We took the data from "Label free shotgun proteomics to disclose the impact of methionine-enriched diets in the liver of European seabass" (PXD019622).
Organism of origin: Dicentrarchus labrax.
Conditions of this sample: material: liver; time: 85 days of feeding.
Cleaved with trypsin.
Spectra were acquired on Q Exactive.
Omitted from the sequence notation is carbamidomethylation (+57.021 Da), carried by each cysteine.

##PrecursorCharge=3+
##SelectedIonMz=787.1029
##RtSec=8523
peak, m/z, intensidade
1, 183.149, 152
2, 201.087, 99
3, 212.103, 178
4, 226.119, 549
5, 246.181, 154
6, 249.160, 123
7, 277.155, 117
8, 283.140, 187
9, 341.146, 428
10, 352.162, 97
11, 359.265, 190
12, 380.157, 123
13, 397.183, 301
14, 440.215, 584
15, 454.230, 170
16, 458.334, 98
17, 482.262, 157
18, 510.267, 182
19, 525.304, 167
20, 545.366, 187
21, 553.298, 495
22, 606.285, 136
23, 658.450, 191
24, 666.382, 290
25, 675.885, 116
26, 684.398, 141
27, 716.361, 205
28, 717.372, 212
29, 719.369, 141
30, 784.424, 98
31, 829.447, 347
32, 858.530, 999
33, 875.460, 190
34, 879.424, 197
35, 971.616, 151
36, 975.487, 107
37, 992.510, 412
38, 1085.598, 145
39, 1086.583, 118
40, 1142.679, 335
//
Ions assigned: 246.181 [y2 +VK]; 359.265 [y3 +L]; 458.334 [y4 +V]; 545.366 [y5 +S]; 658.450 [y6 +L]; 858.530 [y8 +AE]; 971.616 [y9 +I]; 1142.679 [y11 +GN]; 684.398 [y13++ +PQ]; 454.230 [b4]; 553.298 [b5 +V]; 666.382 [b6 +I]; 829.447 [b7 +Y]; 992.510 [b8 +Y]; 675.885 [y13-NH3++]; 975.487 [b8-NH3]; 183.149 [a2]; 525.304 [a5]; 201.087 [int AE]; 212.103 [int PN]; 226.119 [int PQ]; 249.160 [int IY-CO]; 277.155 [int IY]; 283.140 [int PQG]; 341.146 [int PNE]; 397.183 [int PQGN]; 440.215 [int PNEV]; 510.267 [int PQGNI]; 716.361 [int PNEVIY]
Likeliest peptide: LPNEVIYYPQGNIAELSVLVK
Estimated confidence: 0.99
Other contenders: n/a
PTMs: none; Molecular formula: C110H175N25O32; Monoisotopic mass: 2358.2835 Da; Precursor error: +1.4 ppm; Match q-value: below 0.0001; Precursor neutral mass: 2358.287 Da